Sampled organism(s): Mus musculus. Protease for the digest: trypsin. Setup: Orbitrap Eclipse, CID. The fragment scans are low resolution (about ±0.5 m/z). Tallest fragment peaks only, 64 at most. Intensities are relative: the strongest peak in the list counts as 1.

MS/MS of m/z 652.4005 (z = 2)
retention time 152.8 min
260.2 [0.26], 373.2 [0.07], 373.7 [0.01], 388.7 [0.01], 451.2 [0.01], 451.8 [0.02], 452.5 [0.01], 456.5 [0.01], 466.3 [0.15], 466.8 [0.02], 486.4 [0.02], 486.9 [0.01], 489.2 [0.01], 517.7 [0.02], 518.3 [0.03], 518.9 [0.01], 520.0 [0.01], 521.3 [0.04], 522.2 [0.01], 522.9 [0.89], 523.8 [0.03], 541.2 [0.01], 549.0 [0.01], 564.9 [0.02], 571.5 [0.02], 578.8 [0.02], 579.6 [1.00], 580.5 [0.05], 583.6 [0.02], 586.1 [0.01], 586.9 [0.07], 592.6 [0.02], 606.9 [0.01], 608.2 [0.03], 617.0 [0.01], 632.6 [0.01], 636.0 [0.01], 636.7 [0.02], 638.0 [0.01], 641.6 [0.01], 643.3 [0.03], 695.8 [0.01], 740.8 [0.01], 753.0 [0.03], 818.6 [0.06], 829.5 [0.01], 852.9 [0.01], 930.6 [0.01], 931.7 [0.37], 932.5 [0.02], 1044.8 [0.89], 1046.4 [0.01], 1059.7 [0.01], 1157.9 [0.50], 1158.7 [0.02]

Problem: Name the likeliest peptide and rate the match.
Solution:
1. [TMTpro]-LVDWIILQ: very strong, 99%

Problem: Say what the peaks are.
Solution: {"y2": 260.2, "y3": 373.2, "b2": 517.7, "b4": 818.6, "b5": 931.7, "b6": 1044.8, "b7": 1157.9, "b7 isotope": 1158.7}

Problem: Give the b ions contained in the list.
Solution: b2, b4, b5, b6 and b7.

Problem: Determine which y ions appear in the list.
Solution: y2 and y3.

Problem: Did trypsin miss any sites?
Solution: No missed sites.